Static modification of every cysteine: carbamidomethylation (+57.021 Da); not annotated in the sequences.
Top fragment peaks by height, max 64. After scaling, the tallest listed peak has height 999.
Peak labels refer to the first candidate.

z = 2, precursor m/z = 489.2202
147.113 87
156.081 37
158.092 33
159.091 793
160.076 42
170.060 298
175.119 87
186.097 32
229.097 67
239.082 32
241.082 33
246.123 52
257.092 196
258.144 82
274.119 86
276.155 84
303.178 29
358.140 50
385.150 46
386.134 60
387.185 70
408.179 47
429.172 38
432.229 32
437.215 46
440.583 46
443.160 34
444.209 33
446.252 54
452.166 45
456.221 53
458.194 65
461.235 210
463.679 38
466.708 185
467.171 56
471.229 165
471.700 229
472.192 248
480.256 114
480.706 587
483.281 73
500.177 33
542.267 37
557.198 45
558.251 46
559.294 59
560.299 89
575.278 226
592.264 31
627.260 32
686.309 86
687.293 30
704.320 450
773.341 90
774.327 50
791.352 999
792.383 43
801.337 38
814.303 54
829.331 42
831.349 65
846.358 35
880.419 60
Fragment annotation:
ion	m/z
y1 +K	147.113
y2 +E	276.155
y4 +GQ	461.235
y5 +N	575.278
y6 +E	704.320
y7 +S	791.352
b2 +WS	274.119
y2-H2O	258.144
y3-NH3	387.185
y4-NH3	444.209
y5-NH3	558.251
y6-H2O	686.309
y6-NH3	687.293
y7-H2O	773.341
y7-NH3	774.327
b3-H2O	385.150
b4-NH3	500.177
b5-NH3	557.198
b7-NH3	814.303
a2	246.123
parent-NH3^2	480.706
internal-ENGQ	429.172
imm W	159.091
Interpretation: WSENGQEK
Certainty: very strong, 99%
Modifications: none | Precursor error: +0.8 ppm | Bonds covered: 6 of 7

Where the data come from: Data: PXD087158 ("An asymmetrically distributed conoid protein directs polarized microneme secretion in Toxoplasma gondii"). The sample analysed here came from Toxoplasma gondii ME49. Recorded for this sample: extract: streptavidin enrichment of biotinylated proteins, in-gel tryptic digest. The enzyme used for digestion was trypsin.